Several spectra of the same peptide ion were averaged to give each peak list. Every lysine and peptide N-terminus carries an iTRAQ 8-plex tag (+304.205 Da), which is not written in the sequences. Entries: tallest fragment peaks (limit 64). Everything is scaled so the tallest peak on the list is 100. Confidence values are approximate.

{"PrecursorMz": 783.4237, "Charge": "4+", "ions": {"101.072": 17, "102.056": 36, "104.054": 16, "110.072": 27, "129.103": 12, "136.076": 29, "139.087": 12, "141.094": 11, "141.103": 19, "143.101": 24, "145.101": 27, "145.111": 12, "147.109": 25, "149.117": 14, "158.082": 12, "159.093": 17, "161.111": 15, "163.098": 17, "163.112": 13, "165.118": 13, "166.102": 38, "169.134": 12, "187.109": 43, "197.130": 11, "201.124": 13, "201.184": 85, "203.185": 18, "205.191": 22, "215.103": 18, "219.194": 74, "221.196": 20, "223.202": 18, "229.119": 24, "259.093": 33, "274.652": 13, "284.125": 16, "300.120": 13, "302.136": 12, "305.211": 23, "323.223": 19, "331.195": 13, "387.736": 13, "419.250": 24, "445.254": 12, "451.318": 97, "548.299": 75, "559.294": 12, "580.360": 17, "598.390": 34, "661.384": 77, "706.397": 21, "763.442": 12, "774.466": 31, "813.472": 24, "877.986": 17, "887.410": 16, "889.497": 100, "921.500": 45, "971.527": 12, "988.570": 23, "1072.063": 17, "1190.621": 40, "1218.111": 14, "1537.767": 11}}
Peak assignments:
ion	m/z
y1 +K	451.318
y2 +F	598.390
y9(2+)	706.397
y11(2+) +TI	813.472
y12(2+) +E	877.986
y13(2+) +S	921.500
y16(2+) +SDV	1072.063
b2 +NE	548.299
b3 +L	661.384
b4 +L	774.466
b5 +D	889.497
b6 +V	988.570
b8 +SD	1190.621
b6-17	971.527
int. DVS-18	284.125
int. DVS	302.136
immonium E	102.056
whole tag	305.211
Assignment: NELLDVSDVSETINSIREDVFK
Confidence: firm
Other possibilities: none
Modified residues: only the fixed ones
Calculated monoisotopic mass: 3129.6655 Da
Matched intensity: 43%
Species: Escherichia coli

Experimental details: The material is from Escherichia coli. The fragments were produced by HCD.